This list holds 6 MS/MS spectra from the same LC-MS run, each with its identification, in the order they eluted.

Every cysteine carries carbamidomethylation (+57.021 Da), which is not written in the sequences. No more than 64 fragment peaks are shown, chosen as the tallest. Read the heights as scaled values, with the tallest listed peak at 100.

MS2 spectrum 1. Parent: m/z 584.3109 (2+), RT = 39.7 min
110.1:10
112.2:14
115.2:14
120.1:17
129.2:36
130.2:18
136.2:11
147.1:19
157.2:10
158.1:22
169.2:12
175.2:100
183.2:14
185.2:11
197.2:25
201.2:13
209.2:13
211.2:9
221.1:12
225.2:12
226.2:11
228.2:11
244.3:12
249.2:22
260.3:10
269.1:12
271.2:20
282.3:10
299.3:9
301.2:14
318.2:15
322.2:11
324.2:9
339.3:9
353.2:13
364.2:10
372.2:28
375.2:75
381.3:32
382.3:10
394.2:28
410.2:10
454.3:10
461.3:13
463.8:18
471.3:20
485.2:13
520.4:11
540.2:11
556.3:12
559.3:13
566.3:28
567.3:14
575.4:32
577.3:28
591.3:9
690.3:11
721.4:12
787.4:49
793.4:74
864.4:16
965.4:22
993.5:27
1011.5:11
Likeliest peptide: (pyro)-QIRPLSDAER
Est. probability: 0.99
Not ruled out: none found
Marked peaks:
110.1:10 <unknown>
112.2:14 <unknown>
115.2:14 <unknown>
120.1:17 <unknown>
129.2:36 <unknown>
130.2:18 <unknown>
136.2:11 <unknown>
147.1:19 <unknown>
157.2:10 <unknown>
158.1:22 <unknown>
169.2:12 <unknown>
175.2:100 <y1>
183.2:14 <unknown>
185.2:11 <unknown>
197.2:25 <a2>
201.2:13 <unknown>
209.2:13 <unknown>
211.2:9 <unknown>
221.1:12 <unknown>
225.2:12 <b2>
226.2:11 <unknown>
228.2:11 <unknown>
244.3:12 <unknown>
249.2:22 <unknown>
260.3:10 <unknown>
269.1:12 <unknown>
271.2:20 <unknown>
282.3:10 <unknown>
299.3:9 <unknown>
301.2:14 <unknown>
318.2:15 <unknown>
322.2:11 <unknown>
324.2:9 <unknown>
339.3:9 <unknown>
353.2:13 <a3>
364.2:10 <b3-17>
372.2:28 <unknown>
375.2:75 <y3>
381.3:32 <b3>
382.3:10 <b3 M+1>
394.2:28 <y7(2+)>
410.2:10 <unknown>
454.3:10 <unknown>
461.3:13 <b4-17>
463.8:18 <unknown>
471.3:20 <unknown>
485.2:13 <unknown>
520.4:11 <unknown>
540.2:11 <unknown>
556.3:12 <unknown>
559.3:13 <y5-18>
566.3:28 <unknown>
567.3:14 <unknown>
575.4:32 <precursor-18(2+)>
577.3:28 <y5>
591.3:9 <b5>
690.3:11 <y6>
721.4:12 <unknown>
787.4:49 <y7>
793.4:74 <b7>
864.4:16 <b8>
965.4:22 <unknown>
993.5:27 <b9>
1011.5:11 <unknown>

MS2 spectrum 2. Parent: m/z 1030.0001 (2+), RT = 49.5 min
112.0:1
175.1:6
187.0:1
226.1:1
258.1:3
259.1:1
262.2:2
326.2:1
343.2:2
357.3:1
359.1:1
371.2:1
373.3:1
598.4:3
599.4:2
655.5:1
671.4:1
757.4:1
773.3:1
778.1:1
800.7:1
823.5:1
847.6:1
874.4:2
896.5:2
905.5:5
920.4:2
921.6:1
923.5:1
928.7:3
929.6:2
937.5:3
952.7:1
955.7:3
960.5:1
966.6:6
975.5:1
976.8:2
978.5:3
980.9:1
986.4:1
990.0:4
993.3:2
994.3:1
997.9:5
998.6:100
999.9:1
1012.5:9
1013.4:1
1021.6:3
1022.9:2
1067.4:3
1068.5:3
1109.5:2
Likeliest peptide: GEAIARPQEDITQQM(ox)AER
Est. probability: 0.90
Not ruled out: none found
Marked peaks:
112.0:1 <unknown>
175.1:6 <y1>
187.0:1 <unknown>
226.1:1 <unknown>
258.1:3 <b3>
259.1:1 <unknown>
262.2:2 <unknown>
326.2:1 <unknown>
343.2:2 <unknown>
357.3:1 <unknown>
359.1:1 <unknown>
371.2:1 <unknown>
373.3:1 <unknown>
598.4:3 <b6>
599.4:2 <unknown>
655.5:1 <unknown>
671.4:1 <unknown>
757.4:1 <unknown>
773.3:1 <unknown>
778.1:1 <unknown>
800.7:1 <unknown>
823.5:1 <unknown>
847.6:1 <unknown>
874.4:2 <unknown>
896.5:2 <unknown>
905.5:5 <unknown>
920.4:2 <unknown>
921.6:1 <unknown>
923.5:1 <unknown>
928.7:3 <unknown>
929.6:2 <unknown>
937.5:3 <unknown>
952.7:1 <unknown>
955.7:3 <unknown>
960.5:1 <unknown>
966.6:6 <unknown>
975.5:1 <unknown>
976.8:2 <unknown>
978.5:3 <unknown>
980.9:1 <unknown>
986.4:1 <unknown>
990.0:4 <unknown>
993.3:2 <unknown>
994.3:1 <unknown>
997.9:5 <unknown>
998.6:100 <unknown>
999.9:1 <unknown>
1012.5:9 <unknown>
1013.4:1 <unknown>
1021.6:3 <unknown>
1022.9:2 <unknown>
1067.4:3 <b10>
1068.5:3 <b10 M+1>
1109.5:2 <unknown>

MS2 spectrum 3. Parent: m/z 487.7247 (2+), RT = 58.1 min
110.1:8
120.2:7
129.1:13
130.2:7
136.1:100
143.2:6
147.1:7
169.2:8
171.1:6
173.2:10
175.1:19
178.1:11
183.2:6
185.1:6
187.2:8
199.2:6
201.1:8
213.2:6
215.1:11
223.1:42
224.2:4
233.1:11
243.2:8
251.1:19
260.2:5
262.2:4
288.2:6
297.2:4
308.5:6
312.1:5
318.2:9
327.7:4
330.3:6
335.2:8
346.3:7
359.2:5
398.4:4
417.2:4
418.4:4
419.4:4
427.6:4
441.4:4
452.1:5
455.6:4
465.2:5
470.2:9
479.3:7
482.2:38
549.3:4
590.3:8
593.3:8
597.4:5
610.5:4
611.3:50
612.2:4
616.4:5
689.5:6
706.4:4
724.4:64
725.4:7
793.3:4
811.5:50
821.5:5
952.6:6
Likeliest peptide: YSLEFCR
Est. probability: 0.99
Not ruled out: none found
Marked peaks:
110.1:8 <unknown>
120.2:7 <imm F>
129.1:13 <unknown>
130.2:7 <unknown>
136.1:100 <unknown>
143.2:6 <unknown>
147.1:7 <unknown>
169.2:8 <unknown>
171.1:6 <unknown>
173.2:10 <unknown>
175.1:19 <y1>
178.1:11 <unknown>
183.2:6 <unknown>
185.1:6 <unknown>
187.2:8 <unknown>
199.2:6 <unknown>
201.1:8 <unknown>
213.2:6 <unknown>
215.1:11 <unknown>
223.1:42 <a2>
224.2:4 <unknown>
233.1:11 <b2-18>
243.2:8 <unknown>
251.1:19 <b2>
260.2:5 <unknown>
262.2:4 <unknown>
288.2:6 <unknown>
297.2:4 <unknown>
308.5:6 <unknown>
312.1:5 <unknown>
318.2:9 <y2-17>
327.7:4 <unknown>
330.3:6 <unknown>
335.2:8 <y2>
346.3:7 <b3-18>
359.2:5 <unknown>
398.4:4 <unknown>
417.2:4 <unknown>
418.4:4 <unknown>
419.4:4 <unknown>
427.6:4 <unknown>
441.4:4 <unknown>
452.1:5 <unknown>
455.6:4 <unknown>
465.2:5 <unknown>
470.2:9 <unknown>
479.3:7 <unknown>
482.2:38 <y3>
549.3:4 <unknown>
590.3:8 <unknown>
593.3:8 <y4-18>
597.4:5 <unknown>
610.5:4 <unknown>
611.3:50 <y4>
612.2:4 <y4 M+1>
616.4:5 <unknown>
689.5:6 <unknown>
706.4:4 <y5-18>
724.4:64 <y5>
725.4:7 <y5 M+1>
793.3:4 <y6-18>
811.5:50 <y6>
821.5:5 <unknown>
952.6:6 <unknown>

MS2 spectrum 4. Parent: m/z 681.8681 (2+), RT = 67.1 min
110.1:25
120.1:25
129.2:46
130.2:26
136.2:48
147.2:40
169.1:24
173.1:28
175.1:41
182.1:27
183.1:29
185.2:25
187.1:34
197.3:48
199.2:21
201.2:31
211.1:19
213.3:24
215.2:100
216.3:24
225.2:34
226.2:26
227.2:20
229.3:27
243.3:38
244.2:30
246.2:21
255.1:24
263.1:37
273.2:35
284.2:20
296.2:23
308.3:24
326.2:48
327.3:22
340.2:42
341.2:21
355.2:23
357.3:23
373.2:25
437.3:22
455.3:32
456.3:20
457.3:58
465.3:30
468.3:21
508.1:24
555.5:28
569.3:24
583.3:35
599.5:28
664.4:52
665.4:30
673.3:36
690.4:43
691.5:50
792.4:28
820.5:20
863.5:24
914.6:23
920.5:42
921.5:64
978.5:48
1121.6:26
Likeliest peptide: EITVTEPAFVTR
Est. probability: 0.90
Not ruled out: none found
Marked peaks:
110.1:25 <unknown>
120.1:25 <imm F>
129.2:46 <unknown>
130.2:26 <unknown>
136.2:48 <unknown>
147.2:40 <unknown>
169.1:24 <unknown>
173.1:28 <unknown>
175.1:41 <y1>
182.1:27 <unknown>
183.1:29 <unknown>
185.2:25 <unknown>
187.1:34 <unknown>
197.3:48 <unknown>
199.2:21 <unknown>
201.2:31 <unknown>
211.1:19 <unknown>
213.3:24 <unknown>
215.2:100 <a2>
216.3:24 <unknown>
225.2:34 <unknown>
226.2:26 <unknown>
227.2:20 <unknown>
229.3:27 <unknown>
243.3:38 <b2>
244.2:30 <unknown>
246.2:21 <unknown>
255.1:24 <unknown>
263.1:37 <unknown>
273.2:35 <unknown>
284.2:20 <unknown>
296.2:23 <unknown>
308.3:24 <unknown>
326.2:48 <b3-18>
327.3:22 <unknown>
340.2:42 <unknown>
341.2:21 <unknown>
355.2:23 <unknown>
357.3:23 <y3-18>
373.2:25 <unknown>
437.3:22 <unknown>
455.3:32 <unknown>
456.3:20 <unknown>
457.3:58 <unknown>
465.3:30 <unknown>
468.3:21 <unknown>
508.1:24 <unknown>
555.5:28 <unknown>
569.3:24 <unknown>
583.3:35 <unknown>
599.5:28 <unknown>
664.4:52 <unknown>
665.4:30 <unknown>
673.3:36 <unknown>
690.4:43 <y6>
691.5:50 <unknown>
792.4:28 <unknown>
820.5:20 <unknown>
863.5:24 <unknown>
914.6:23 <unknown>
920.5:42 <y8>
921.5:64 <unknown>
978.5:48 <unknown>
1121.6:26 <unknown>

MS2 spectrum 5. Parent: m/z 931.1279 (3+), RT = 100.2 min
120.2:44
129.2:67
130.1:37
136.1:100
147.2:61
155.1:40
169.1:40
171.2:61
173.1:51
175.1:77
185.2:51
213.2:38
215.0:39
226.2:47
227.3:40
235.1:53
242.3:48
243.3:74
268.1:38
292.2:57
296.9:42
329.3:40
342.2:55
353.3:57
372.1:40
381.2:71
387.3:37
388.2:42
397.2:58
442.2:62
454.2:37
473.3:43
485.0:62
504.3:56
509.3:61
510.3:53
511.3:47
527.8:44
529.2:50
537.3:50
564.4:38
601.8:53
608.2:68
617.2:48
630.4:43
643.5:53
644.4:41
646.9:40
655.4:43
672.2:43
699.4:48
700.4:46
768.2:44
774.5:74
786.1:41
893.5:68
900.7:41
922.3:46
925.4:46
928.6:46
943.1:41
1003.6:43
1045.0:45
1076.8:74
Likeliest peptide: (pyro)-QGVLEEFGVTM(ox)IGATADAIDKAEDRR
Est. probability: 0.90
Not ruled out: none found
Marked peaks:
120.2:44 <imm F>
129.2:67 <unknown>
130.1:37 <unknown>
136.1:100 <unknown>
147.2:61 <unknown>
155.1:40 <unknown>
169.1:40 <b2>
171.2:61 <unknown>
173.1:51 <unknown>
175.1:77 <y1>
185.2:51 <unknown>
213.2:38 <unknown>
215.0:39 <unknown>
226.2:47 <unknown>
227.3:40 <unknown>
235.1:53 <unknown>
242.3:48 <unknown>
243.3:74 <unknown>
268.1:38 <b3>
292.2:57 <unknown>
296.9:42 <unknown>
329.3:40 <unknown>
342.2:55 <unknown>
353.3:57 <unknown>
372.1:40 <unknown>
381.2:71 <b4>
387.3:37 <unknown>
388.2:42 <unknown>
397.2:58 <unknown>
442.2:62 <unknown>
454.2:37 <unknown>
473.3:43 <unknown>
485.0:62 <unknown>
504.3:56 <unknown>
509.3:61 <unknown>
510.3:53 <unknown>
511.3:47 <unknown>
527.8:44 <unknown>
529.2:50 <unknown>
537.3:50 <unknown>
564.4:38 <unknown>
601.8:53 <unknown>
608.2:68 <unknown>
617.2:48 <unknown>
630.4:43 <unknown>
643.5:53 <unknown>
644.4:41 <unknown>
646.9:40 <unknown>
655.4:43 <unknown>
672.2:43 <unknown>
699.4:48 <unknown>
700.4:46 <unknown>
768.2:44 <unknown>
774.5:74 <y6>
786.1:41 <unknown>
893.5:68 <unknown>
900.7:41 <unknown>
922.3:46 <unknown>
925.4:46 <unknown>
928.6:46 <unknown>
943.1:41 <unknown>
1003.6:43 <y19(2+)>
1045.0:45 <unknown>
1076.8:74 <unknown>

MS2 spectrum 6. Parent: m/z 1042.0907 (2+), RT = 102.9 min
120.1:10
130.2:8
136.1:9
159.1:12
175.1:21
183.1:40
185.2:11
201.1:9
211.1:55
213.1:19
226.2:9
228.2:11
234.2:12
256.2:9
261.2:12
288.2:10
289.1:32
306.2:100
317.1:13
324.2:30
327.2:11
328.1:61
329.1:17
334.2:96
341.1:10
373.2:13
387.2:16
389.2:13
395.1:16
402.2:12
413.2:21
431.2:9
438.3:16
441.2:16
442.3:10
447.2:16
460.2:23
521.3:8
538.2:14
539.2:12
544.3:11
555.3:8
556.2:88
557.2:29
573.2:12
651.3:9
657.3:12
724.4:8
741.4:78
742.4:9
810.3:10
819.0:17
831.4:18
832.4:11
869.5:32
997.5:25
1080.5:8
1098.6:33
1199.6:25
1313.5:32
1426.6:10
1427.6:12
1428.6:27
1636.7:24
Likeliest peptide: WFIPLLNTTQQPALATLR
Est. probability: 0.99
Not ruled out: none found
Marked peaks:
120.1:10 <imm F>
130.2:8 <unknown>
136.1:9 <unknown>
159.1:12 <unknown>
175.1:21 <y1>
183.1:40 <unknown>
185.2:11 <unknown>
201.1:9 <unknown>
211.1:55 <unknown>
213.1:19 <unknown>
226.2:9 <unknown>
228.2:11 <unknown>
234.2:12 <unknown>
256.2:9 <unknown>
261.2:12 <unknown>
288.2:10 <y2>
289.1:32 <unknown>
306.2:100 <a2>
317.1:13 <unknown>
324.2:30 <unknown>
327.2:11 <unknown>
328.1:61 <unknown>
329.1:17 <unknown>
334.2:96 <b2>
341.1:10 <unknown>
373.2:13 <unknown>
387.2:16 <unknown>
389.2:13 <y3>
395.1:16 <unknown>
402.2:12 <unknown>
413.2:21 <unknown>
431.2:9 <unknown>
438.3:16 <unknown>
441.2:16 <unknown>
442.3:10 <unknown>
447.2:16 <b3>
460.2:23 <y4>
521.3:8 <unknown>
538.2:14 <unknown>
539.2:12 <unknown>
544.3:11 <b4>
555.3:8 <y5-18>
556.2:88 <unknown>
557.2:29 <unknown>
573.2:12 <y5>
651.3:9 <unknown>
657.3:12 <b5>
724.4:8 <y7-17>
741.4:78 <y7>
742.4:9 <unknown>
810.3:10 <unknown>
819.0:17 <y15(2+)>
831.4:18 <unknown>
832.4:11 <unknown>
869.5:32 <y8>
997.5:25 <y9>
1080.5:8 <unknown>
1098.6:33 <y10>
1199.6:25 <y11>
1313.5:32 <y12>
1426.6:10 <y13>
1427.6:12 <unknown>
1428.6:27 <unknown>
1636.7:24 <unknown>

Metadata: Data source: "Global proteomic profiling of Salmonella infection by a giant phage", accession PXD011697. The sample material stems from Salmonella phage SPN3US. Conditions of this sample: material: cells; medium: M9CA medium with glucose. Enzyme: trypsin. Run on Orbitrap Fusion Lumos. Fragments were measured at unit resolution, so match them within 0.5 m/z.